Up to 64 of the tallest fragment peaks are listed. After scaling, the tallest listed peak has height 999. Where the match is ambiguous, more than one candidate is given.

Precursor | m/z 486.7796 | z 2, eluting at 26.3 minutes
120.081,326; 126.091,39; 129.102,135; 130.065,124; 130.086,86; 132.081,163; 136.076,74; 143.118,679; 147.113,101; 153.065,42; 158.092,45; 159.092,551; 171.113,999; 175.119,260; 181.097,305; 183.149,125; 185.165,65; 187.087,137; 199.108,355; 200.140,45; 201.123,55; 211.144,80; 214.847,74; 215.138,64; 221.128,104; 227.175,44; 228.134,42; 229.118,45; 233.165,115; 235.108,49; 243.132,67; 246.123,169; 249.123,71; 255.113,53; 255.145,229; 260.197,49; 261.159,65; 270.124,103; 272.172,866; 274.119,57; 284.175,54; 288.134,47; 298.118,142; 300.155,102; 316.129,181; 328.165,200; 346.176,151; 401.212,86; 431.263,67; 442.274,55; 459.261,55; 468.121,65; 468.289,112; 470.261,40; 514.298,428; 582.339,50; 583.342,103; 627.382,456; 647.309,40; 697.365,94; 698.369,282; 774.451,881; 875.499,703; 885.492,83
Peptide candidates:
1. PTFILEPR (confidence 99%)
Modifications: none; Chemical formula: C46H73N11O12; Error: +0.6 ppm; Matched intensity: 60%; Source protein: Oxysterol-binding protein-related protein 8 (Osbpl8, B9EJ86); Position in protein: 426-433; Measured neutral mass: 971.545 Da; Specificity: one end was not made by the enzyme
Fragment assignments: a2 (171.113); y6 (774.451); y2 (272.172); y7 (875.499); y5 (627.382); y4 (514.298); b2 (199.108); immonium F (120.081); b2-H2O (181.097); y1 (175.119); y2-NH3 (255.145); b3-H2O (328.165); b3 (346.176); internal FI-CO (233.165); internal TF-CO (221.128); y3 (401.212); internal TF (249.123); internal LE (243.132); a4 (431.263); internal FI (261.159); internal LE-CO (215.138); b4 (459.261); y1-NH3 (158.092); internal IL (227.175)

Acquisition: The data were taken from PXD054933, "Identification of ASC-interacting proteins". The sample is from Mus musculus. Experimental condition: material: bone marrow-derived macrophages; genotype: wild type; treatment: LPS plus ATP; dose: LPS 500 ng/mL, ATP 5 mM; extract: anti-ASC immunoprecipitation. Protease for the digest: trypsin. Fragmentation by HCD; spectra measured on Q Exactive HF.